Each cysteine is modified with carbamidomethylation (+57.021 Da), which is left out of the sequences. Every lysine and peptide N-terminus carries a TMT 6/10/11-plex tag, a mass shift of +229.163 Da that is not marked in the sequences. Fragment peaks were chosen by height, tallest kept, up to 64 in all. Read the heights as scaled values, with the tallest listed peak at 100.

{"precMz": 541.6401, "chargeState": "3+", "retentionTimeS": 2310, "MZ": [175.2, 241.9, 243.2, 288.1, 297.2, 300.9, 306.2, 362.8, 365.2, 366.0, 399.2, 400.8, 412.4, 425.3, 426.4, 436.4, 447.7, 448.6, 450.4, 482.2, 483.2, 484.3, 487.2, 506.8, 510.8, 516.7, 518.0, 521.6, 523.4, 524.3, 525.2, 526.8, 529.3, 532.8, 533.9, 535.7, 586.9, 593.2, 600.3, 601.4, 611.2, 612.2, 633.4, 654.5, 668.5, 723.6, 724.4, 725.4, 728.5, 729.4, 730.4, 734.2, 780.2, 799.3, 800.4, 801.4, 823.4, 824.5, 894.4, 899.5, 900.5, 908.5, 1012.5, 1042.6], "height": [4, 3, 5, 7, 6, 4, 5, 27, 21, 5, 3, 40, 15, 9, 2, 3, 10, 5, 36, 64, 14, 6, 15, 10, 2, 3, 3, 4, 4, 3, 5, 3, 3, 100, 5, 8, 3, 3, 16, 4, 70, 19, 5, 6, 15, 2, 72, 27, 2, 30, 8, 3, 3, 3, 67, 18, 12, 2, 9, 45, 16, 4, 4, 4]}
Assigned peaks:
175.2  y1
288.1  y2
425.3  y3
482.2  y4
611.2  y5
306.2  y5^2+
724.4  y6
362.8  y6^2+
823.4  y7
412.4  y7^2+
894.4  y8
447.7  y8^2+
487.2  b2
600.3  b3
729.4  b4
365.2  b4^2+
800.4  b5
400.8  b5^2+
899.5  b6
450.4  b6^2+
1012.5  b7
506.8  b7^2+
668.5  b10^2+
593.2  y5-H2O
535.7  prec-H2O^3+
426.4  y3 isotope
483.2  y4 isotope
601.4  b3 isotope
612.2  y5 isotope
725.4  y6 isotope
730.4  b4 isotope
801.4  b5 isotope
824.5  y7 isotope
900.5  b6 isotope
Possible sequences:
#1 EQLEAVLEGHLR, firm, 99%
Modified residues: only the fixed ones
Theoretical neutral mass: 1621.8991 Da
Intensity explained: 77%
From protein: Transmembrane protein 94 (TMEM94, Q12767)
Residues: 28-39
Protein's organism: Homo sapiens
Measured neutral mass: 1621.898 Da

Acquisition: Biological source: Homo sapiens. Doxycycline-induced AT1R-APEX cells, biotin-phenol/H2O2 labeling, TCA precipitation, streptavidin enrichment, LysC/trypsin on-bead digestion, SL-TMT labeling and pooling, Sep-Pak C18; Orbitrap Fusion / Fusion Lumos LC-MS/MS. Sample conditions: material: cells (streptavidin-enriched proximity-labeled proteins); genotype: doxycycline-inducible AT1R-APEX overexpression; extract: biotin-streptavidin enrichment; method: TMT multiplexed labeling, Orbitrap. Proteins were cut into peptides with trypsin. Fragmented using CID. Fragment m/z values are accurate only to about 0.5.